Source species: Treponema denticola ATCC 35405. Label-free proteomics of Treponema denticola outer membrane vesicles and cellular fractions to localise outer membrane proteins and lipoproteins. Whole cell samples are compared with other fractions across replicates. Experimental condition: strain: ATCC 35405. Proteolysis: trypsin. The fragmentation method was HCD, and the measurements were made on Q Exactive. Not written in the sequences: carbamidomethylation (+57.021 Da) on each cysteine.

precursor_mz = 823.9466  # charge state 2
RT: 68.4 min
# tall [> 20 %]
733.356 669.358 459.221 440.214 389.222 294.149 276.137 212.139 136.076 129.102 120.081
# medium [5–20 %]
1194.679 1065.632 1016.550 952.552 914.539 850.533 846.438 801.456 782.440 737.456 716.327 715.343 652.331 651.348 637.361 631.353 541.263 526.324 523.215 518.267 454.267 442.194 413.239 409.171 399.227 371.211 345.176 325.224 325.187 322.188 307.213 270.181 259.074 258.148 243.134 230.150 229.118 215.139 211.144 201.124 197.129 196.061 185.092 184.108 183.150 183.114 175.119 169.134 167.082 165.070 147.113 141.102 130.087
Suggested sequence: M(+15.99)KLELGIIPINDM(+15.99)K
Estimated probability: 0.99
Could also be: none found
Monoisotopic mass: 1645.8783 Da
Bonds covered: 10 of 13
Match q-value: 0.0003
From protein: Glycine reductase complex proprotein GrdE2 (grdE-2, Q73KU7)
What each peak is:
129.102,y1-H2O+
130.087,y1-NH3+
147.113,y1+
212.139,b2-CH4SO+
230.150,y2-CH4SO+
276.137,b2+
294.149,y2+
325.187,int(PIN)
325.224,b3-CH4SO+
345.176,y3-CH4SO+
371.211,b3-H2O+
389.222,b3+
409.171,y3+
413.239,int(LELG)
440.214,int(PIND)
454.267,b4-CH4SO+
459.221,y4-CH4SO+
518.267,b4+
523.215,y4+
631.353,b5+
669.358,y6-CH4SO+
715.343,y6-H2O+
716.327,y6-NH3+
733.356,y6+
737.456,b7-CH4SO+
782.440,y7-CH4SO+
801.456,b7+
846.438,y7+
914.539,b8+
952.552,y9-CH4SO+
1016.550,y9+
1065.632,y10-CH4SO+
1194.679,y11-CH4SO+